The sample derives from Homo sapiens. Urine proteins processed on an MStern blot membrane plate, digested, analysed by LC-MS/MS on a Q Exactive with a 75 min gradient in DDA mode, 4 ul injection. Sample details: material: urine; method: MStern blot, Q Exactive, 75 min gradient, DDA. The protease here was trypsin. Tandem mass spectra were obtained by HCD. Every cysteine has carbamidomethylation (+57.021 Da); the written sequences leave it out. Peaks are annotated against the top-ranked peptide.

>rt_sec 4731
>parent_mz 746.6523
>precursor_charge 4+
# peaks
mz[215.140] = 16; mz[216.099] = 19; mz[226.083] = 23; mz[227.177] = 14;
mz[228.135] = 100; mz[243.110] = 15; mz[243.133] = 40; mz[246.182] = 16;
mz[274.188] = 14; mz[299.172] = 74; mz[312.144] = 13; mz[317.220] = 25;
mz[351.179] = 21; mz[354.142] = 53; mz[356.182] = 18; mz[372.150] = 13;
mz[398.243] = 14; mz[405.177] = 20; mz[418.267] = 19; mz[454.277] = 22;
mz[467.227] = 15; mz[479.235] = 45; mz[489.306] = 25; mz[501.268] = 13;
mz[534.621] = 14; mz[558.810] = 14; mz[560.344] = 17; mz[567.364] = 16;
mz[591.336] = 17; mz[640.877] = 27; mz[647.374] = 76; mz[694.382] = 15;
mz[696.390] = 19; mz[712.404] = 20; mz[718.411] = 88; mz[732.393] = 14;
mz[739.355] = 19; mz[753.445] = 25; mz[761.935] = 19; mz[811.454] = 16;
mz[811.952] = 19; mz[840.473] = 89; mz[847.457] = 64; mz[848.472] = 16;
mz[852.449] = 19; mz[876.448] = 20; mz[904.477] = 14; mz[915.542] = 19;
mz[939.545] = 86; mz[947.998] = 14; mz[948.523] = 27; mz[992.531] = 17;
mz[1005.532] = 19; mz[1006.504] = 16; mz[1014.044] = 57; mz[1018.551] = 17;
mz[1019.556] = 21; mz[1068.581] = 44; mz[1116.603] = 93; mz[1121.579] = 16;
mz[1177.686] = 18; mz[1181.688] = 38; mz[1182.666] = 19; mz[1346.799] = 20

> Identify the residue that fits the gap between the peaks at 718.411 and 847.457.
Spacing 129.046 -> glutamate (E), residue mass 129.043.

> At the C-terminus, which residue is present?
Lysine [K].

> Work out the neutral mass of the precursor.
Using (m/z − 1.00728) × 4, the mass is 2982.580 Da.

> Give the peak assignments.
y2 +VK 246.18, y3 +A 317.22, y4 +T 418.27, y5 +A 489.31, y6 +A 560.34, y7 +S 647.37, y8 +A 718.41, y9 +E 847.46, y11 +GT 1005.53, b2 +NL 228.14, b3 +A 299.17, b4 +V 398.24, b7 +SQV 712.40, b9 +VH 948.52, b19^2 1018.55, b7-18 694.38

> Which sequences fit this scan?
NLAVSQVVHKAVLDVFEEGTEASAATAVK, probability 99%

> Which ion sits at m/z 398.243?
m/z 398.243 corresponds to b4, i.e. the first 4 residues (NLAV), charge 1+.